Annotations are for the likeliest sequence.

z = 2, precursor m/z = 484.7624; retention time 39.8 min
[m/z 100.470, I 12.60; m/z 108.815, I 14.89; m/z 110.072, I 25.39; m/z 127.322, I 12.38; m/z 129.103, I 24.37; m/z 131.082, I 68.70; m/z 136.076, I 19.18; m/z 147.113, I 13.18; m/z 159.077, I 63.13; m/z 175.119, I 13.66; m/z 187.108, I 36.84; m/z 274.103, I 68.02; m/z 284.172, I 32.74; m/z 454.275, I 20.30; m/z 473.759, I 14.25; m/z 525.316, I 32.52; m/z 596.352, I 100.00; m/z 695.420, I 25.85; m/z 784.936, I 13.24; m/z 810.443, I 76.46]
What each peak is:
  147.113 y1 +K
  284.172 y2 +H
  454.275 y4 +GL
  525.316 y5 +A
  596.352 y6 +A
  695.420 y7 +V
  810.443 y8 +D
  159.077 b2 +SA
  274.103 b3 +D
  129.103 y1-H2O
  131.082 a2
  110.072 imm(H)
Best match: SADVAAGLHK
Certainty: 0.99
Close rivals: none
Mods: none
Precursor mass error: +1.6 ppm
Taxon: Saccharomyces cerevisiae
Precursor neutral mass: 967.510 Da
Order taken from the database: S1-A2, G7-L8

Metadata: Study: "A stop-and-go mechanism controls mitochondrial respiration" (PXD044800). Taxonomy: Saccharomyces cerevisiae. Sample details: material: mitochondria. For digestion, trypsin was used. Run on Orbitrap Exploris 480.